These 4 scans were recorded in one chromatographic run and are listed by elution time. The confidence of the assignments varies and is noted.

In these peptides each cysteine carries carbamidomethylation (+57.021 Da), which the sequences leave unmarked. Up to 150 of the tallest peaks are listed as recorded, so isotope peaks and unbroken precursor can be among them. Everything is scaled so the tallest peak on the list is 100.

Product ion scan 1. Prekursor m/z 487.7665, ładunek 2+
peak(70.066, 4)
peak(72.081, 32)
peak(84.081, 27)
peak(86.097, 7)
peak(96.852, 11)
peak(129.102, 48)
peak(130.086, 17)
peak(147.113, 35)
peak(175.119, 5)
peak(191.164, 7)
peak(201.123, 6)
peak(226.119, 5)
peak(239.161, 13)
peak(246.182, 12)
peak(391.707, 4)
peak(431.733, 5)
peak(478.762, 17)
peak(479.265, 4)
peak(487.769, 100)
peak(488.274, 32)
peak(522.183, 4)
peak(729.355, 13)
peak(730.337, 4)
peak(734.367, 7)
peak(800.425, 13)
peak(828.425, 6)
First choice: unassigned

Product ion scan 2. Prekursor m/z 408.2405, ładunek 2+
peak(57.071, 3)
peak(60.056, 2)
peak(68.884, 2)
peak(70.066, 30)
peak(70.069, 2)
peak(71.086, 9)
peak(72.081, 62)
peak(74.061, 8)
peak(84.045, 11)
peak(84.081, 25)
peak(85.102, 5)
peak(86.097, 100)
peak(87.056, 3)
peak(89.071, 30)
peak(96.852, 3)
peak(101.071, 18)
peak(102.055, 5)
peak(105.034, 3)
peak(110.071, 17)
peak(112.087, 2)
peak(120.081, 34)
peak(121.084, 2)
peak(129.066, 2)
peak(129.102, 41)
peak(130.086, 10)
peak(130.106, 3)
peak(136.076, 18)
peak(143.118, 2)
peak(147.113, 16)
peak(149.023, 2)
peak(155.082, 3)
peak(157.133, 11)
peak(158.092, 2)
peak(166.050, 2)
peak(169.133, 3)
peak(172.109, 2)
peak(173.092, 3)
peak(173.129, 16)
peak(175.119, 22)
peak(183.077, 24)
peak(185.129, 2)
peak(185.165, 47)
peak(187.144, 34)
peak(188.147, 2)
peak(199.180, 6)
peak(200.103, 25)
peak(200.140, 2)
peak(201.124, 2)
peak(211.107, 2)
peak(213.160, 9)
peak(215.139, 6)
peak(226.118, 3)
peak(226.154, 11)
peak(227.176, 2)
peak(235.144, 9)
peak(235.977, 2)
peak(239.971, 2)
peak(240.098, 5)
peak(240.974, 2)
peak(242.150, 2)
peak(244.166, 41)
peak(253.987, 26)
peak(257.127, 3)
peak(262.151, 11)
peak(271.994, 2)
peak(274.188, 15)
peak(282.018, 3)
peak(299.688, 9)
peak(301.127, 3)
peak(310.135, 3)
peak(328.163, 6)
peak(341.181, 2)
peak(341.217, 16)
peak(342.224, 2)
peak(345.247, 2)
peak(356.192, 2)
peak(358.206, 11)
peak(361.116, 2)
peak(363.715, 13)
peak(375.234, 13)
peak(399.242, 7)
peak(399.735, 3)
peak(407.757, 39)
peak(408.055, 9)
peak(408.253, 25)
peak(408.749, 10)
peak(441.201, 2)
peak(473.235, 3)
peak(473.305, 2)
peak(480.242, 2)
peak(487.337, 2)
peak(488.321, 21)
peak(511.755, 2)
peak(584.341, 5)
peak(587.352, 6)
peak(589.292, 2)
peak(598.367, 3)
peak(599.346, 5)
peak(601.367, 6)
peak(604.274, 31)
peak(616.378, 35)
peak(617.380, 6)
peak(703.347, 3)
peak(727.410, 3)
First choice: AQQLLSR (prob. 70%)
Interpreted peaks: 86.097 (immonium L/I); 616.378 (y5); 200.103 (b2); 183.077 (b2-NH3); 175.119 (y1); 488.321 (y4); 101.071 (immonium Q); 363.715 (y6-H2O^2+); 375.234 (y3); 84.045 (immonium Q-NH3); 262.151 (y2); 358.206 (y3-NH3); 299.688 (y5-H2O^2+); 328.163 (b3); 617.380 (y5 iso1); 599.346 (y5-NH3); 598.367 (y5-H2O); 727.410 (y6-NH3); 158.092 (y1-NH3); 112.087 (immonium R-NH3); 172.109 (a2)

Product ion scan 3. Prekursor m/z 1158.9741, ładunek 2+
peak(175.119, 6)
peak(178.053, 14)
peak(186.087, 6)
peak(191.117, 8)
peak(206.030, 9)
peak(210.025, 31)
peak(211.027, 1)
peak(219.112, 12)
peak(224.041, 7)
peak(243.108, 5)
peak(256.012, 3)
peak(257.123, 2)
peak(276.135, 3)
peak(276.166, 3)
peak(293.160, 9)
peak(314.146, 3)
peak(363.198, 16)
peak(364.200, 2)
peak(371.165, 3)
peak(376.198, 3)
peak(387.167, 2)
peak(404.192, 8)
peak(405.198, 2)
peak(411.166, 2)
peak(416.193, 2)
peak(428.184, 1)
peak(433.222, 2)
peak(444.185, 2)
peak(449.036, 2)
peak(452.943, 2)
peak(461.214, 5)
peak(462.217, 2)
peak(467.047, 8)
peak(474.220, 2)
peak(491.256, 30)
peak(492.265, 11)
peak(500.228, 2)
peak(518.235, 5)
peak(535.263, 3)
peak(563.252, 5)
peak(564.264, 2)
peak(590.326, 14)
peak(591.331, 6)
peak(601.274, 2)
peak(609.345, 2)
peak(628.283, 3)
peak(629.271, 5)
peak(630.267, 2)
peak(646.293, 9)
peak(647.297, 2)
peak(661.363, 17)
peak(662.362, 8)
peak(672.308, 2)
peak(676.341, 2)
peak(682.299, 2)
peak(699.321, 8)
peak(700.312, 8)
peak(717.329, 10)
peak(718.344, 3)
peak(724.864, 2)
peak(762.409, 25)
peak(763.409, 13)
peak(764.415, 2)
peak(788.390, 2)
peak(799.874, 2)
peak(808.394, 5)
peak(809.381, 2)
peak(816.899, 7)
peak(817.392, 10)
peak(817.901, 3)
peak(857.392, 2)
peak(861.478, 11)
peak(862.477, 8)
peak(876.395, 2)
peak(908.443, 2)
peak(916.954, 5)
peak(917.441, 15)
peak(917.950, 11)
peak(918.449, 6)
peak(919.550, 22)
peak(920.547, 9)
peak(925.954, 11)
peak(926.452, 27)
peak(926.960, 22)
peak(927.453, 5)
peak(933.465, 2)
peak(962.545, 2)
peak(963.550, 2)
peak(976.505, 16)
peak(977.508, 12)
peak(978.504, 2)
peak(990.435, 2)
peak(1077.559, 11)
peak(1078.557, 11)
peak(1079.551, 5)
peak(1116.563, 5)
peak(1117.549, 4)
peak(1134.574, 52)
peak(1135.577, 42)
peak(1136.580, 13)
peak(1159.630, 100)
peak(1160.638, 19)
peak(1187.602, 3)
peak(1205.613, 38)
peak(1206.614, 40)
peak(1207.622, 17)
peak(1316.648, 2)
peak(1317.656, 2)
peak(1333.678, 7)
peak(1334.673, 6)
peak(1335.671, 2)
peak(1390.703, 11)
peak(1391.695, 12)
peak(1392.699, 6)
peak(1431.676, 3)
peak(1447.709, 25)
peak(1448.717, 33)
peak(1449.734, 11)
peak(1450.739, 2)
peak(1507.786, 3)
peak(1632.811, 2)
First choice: no confident match

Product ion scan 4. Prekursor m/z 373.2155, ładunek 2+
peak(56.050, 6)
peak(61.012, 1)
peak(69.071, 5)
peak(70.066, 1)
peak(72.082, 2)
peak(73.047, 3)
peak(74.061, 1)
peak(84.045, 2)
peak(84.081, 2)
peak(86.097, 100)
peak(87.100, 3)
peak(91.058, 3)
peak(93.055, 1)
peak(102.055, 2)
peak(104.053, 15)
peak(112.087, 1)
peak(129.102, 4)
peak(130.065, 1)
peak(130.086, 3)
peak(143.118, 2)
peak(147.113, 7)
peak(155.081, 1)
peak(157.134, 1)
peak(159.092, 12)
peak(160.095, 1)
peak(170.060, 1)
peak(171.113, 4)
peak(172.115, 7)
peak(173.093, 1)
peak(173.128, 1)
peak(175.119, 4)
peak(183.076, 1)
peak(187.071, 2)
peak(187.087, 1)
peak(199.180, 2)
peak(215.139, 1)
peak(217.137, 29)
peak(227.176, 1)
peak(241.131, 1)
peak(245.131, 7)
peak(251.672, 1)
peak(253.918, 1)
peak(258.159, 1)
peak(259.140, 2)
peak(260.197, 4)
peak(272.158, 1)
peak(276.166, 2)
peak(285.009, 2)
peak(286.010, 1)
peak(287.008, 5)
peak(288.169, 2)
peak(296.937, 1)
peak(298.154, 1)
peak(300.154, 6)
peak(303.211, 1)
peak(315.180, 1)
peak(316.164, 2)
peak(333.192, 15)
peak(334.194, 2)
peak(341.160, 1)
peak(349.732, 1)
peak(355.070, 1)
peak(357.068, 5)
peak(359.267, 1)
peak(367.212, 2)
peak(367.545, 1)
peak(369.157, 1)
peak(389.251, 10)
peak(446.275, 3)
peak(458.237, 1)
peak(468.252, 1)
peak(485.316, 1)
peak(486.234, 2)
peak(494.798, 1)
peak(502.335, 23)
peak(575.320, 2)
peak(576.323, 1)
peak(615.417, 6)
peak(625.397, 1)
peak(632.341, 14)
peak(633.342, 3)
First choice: IGELSAR (prob. 30%) or LGELSAR (prob. 30%) or LGGELTR (prob. 15%)
Interpreted peaks for the leading candidate: 86.097 (immonium L/I); 333.192 (y3); 632.341 (y6); 300.154 (b3); 175.119 (y1); 171.113 (b2); 633.342 (y6 iso1); 446.275 (y4); 87.100 (immonium L/I iso1); 102.055 (immonium E); 316.164 (y3-NH3); 143.118 (a2); 187.071 (int. GE); 334.194 (y3 iso1); 575.320 (y5); 84.045 (immonium E-H2O); 315.180 (y3-H2O); 272.158 (a3); 576.323 (y5 iso1); 112.087 (immonium R-NH3)

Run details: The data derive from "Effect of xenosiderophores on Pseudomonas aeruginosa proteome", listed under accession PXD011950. The biological source of the sample is Pseudomonas aeruginosa PAO1. Sample conditions: strain: PAO1; material: cell lysate; medium: iron-starvation medium. The proteins underwent trypsin digestion. Mass spectrometer used: Q Exactive.